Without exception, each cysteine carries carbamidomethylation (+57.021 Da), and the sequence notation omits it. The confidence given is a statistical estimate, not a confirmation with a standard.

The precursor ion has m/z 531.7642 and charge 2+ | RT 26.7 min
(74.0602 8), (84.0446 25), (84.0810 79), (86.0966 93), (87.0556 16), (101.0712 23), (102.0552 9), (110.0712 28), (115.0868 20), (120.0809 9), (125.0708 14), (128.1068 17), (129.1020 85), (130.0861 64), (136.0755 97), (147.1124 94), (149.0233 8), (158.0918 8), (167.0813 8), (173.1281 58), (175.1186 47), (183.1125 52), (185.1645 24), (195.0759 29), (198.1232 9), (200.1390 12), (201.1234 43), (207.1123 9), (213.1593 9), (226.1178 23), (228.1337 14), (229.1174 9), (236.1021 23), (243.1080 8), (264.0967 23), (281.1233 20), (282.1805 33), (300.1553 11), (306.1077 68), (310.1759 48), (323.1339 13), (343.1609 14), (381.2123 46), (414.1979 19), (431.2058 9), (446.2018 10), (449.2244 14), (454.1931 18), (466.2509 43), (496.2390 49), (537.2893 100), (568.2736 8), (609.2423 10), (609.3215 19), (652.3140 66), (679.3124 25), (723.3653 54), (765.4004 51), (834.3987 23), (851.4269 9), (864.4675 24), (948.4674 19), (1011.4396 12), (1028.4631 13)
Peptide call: NPQNIDAYK
Confidence in the match: high
PTMs: none | Formula: C46H71N13O16 | Precursor mass error: -0.3 ppm | Matched intensity: 48% | Protein match: Transforming growth factor-beta-induced protein ig-h3 (A0A3Q0KT37) | Location: 438-446 | Precursor neutral mass: 1061.514 Da | Residues the ladder does not order: none
Ions assigned: 136.0755 -> Y immonium, 147.1124 -> y1, 86.0966 -> L/I immonium, 129.1020 -> y1-H2O, 84.0810 -> K-NH3 immonium, 130.0861 -> y1-NH3, 723.3653 -> y6, 496.2390 -> y4, 310.1759 -> y2, 381.2123 -> y3, 195.0759 -> b2-NH3, 84.0446 -> Q-NH3 immonium, 101.0712 -> Q immonium, 834.3987 -> y7-NH3, 609.3215 -> y5, 948.4674 -> y8, 414.1979 -> NIDA internal, 87.0556 -> a1, 343.1609 -> NID internal, 323.1339 -> b3-NH3, 300.1553 -> IDA internal, 851.4269 -> y7, 568.2736 -> PQNID internal

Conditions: Sample: Schistosoma mansoni. Recorded for this sample: material: male head; time: adult, 45 days after mouse infection; sex: male. Enzyme: trypsin.